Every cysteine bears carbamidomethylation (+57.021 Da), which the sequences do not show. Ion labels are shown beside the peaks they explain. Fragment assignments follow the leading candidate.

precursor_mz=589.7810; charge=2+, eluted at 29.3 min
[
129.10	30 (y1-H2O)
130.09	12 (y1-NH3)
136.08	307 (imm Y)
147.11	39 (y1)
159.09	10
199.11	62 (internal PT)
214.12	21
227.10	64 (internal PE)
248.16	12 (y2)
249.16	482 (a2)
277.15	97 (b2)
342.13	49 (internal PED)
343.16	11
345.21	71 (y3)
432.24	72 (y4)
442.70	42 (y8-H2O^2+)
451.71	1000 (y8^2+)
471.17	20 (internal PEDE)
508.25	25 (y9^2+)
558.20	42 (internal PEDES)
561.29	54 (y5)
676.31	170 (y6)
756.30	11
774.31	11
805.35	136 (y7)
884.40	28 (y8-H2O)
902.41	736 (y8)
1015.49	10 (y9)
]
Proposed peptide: YLPEDESPTK (99%)
Mods: none; Formula: C52H79N11O20; Calculated mass: 1177.5503 Da; Error: -2.4 ppm; Explained intensity: 98%; Backbone bonds with an ion: 9 of 9; Precursor neutral mass: 1177.547 Da

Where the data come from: The sample derives from Homo sapiens. Peptides were fragmented with HCD.